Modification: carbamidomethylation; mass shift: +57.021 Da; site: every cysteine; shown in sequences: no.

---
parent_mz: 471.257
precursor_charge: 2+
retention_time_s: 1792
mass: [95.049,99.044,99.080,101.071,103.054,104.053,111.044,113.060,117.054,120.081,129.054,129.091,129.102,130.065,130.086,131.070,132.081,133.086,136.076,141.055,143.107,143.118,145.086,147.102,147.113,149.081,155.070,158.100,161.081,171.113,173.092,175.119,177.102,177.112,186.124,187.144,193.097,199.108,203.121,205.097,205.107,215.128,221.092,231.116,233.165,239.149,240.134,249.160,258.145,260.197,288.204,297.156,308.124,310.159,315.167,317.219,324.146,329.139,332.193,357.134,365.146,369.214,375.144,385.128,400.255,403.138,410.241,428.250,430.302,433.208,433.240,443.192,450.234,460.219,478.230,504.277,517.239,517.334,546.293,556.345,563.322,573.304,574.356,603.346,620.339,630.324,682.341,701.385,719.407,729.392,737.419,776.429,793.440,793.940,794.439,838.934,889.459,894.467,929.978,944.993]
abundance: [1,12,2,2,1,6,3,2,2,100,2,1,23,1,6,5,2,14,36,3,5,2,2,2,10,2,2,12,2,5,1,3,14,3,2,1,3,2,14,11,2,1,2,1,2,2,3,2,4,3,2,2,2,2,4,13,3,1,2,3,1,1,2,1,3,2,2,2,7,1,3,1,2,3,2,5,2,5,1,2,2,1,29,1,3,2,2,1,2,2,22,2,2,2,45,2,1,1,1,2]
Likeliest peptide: FGYGSLGLK
Probability correct: 99%
Alternative assignments: -
Theoretical neutral mass: 940.5018 Da | Organism: Drosophila melanogaster | Residues whose order the peaks leave open: none
Annotated peaks: 120.081 -> imm(F); 794.439 -> y8; 136.076 -> imm(Y); 574.356 -> y6; 129.102 -> y1-18; 737.419 -> y7; 177.102 -> a2; 317.219 -> y3; 205.097 -> b2; 147.113 -> y1; 430.302 -> y4; 130.086 -> y1-17; 517.334 -> y5; 171.113 -> int. LG; 315.167 -> int. GSLG; 258.145 -> int. GSL; 260.197 -> y2; 193.097 -> int. GY-28; 240.134 -> int. GSL-18; 221.092 -> int. GY; 776.429 -> y8-18; 143.118 -> int. LG-28; 556.345 -> y6-18; 719.407 -> y7-18; 308.124 -> int. YGS; 369.214 -> y7^2+; 365.146 -> int. GYGS

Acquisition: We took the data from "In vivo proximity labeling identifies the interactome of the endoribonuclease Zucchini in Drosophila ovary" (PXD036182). Sampled organism(s): Drosophila melanogaster. Recorded for this sample: material: ovary; extract: streptavidin-enriched biotinylated peptides. enzyme=trypsin. MS2 spectra: HCD, acquired on Orbitrap Eclipse.